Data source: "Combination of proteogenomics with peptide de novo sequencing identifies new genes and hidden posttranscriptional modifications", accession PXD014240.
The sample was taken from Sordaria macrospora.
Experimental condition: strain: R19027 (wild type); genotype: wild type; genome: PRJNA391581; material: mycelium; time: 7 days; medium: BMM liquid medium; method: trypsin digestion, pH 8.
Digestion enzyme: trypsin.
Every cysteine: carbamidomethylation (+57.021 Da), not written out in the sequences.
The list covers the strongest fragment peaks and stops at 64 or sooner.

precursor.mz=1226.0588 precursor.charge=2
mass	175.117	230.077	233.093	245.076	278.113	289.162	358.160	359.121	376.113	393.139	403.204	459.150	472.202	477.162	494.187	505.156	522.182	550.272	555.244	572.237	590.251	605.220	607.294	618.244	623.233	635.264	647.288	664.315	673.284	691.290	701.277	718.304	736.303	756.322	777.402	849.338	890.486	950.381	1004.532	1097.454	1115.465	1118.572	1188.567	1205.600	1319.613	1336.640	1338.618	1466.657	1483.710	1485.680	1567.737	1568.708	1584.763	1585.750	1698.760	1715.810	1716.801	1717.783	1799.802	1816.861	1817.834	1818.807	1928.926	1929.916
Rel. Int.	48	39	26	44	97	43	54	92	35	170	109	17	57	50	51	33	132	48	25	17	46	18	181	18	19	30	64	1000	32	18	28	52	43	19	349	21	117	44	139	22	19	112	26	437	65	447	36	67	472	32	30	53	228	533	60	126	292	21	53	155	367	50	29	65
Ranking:
* YNDELTMTFMSNNLIGGFNNR (confidence 99%)
Theoretical neutral mass: 2450.0995 Da | Backbone bonds with an ion: 19 of 20 | Taxon: Sordaria macrospora | Residues whose order the peaks leave open: Y1-N2
Fragment matches: 664.315 [y6+]; 1483.710 [y13+]; 1336.640 [y12+]; 1205.600 [y11+]; 777.402 [y7+]; 1584.763 [y14+]; 607.294 [y5+]; 393.139 [b3+]; 1816.861 [y16+]; 1004.532 [y9+]; 522.182 [b4+]; 1715.810 [y15+]; 890.486 [y8+]; 1118.572 [y10+]; 403.204 [y3+]; 278.113 [b2+]; 359.121 [internal NDE]; 1466.657 [y13-NH3+]; 1929.916 [y17+]; 1319.613 [y12-NH3+]; 647.288 [y6-NH3+]; 1698.760 [y15-NH3+]; 472.202 [internal NDEL]; 358.160 [internal DEL]; 1799.802 [y16-NH3+]; 718.304 [b6-H2O+]; 494.187 [a4+]; 550.272 [y4+]; 175.117 [y1+]; 245.076 [internal DE]; 950.381 [b8-H2O+]; 736.303 [b6+]; 289.162 [y2+]; 230.077 [internal ND]; 376.113 [b3-NH3+]; 505.156 [b4-NH3+]; 635.264 [b5+]; 1567.737 [y14-NH3+]; 233.093 [internal TM]; 1188.567 [y11-NH3+]; 1097.454 [b9-H2O+]; 849.338 [b7-H2O+]; 1115.465 [b9+]; 618.244 [b5-NH3+]